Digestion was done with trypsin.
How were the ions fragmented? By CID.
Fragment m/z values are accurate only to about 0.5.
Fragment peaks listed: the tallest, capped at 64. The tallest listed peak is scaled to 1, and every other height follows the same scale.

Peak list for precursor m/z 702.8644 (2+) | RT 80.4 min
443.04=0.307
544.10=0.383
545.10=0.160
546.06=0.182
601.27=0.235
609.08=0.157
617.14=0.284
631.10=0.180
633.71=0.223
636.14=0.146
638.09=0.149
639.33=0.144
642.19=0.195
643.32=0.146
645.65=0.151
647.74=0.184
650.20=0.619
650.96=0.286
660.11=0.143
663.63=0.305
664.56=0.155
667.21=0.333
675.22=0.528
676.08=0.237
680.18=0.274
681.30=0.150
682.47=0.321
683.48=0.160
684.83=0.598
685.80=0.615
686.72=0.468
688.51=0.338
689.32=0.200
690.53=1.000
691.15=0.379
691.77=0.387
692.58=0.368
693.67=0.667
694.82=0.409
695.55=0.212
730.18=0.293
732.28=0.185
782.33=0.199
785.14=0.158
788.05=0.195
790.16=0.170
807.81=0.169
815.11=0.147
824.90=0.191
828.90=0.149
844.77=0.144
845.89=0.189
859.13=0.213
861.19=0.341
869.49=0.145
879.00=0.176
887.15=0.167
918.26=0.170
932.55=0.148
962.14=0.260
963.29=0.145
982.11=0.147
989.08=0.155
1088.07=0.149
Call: FGIVEALMTTVHS, fairly confident
Precursor mass error: +1.7 ppm
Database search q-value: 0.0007
Precursor neutral mass: 1403.714 Da
Specificity: one end was not made by the enzyme
Assigned peaks: 443.04 is y4 | 544.10 is y5 +T | 675.22 is y6 +M | 788.05 is y7 +L | 859.13 is y8 +A | 546.06 is b5 | 617.14 is b6 +A | 730.18 is b7 +L | 861.19 is b8 +M | 962.14 is b9 +T | 650.20 is b12 2+ +TVH | 693.67 is parent-H2O 2+ | 545.10 is y5 isotope | 676.08 is y6 isotope | 963.29 is b9 isotope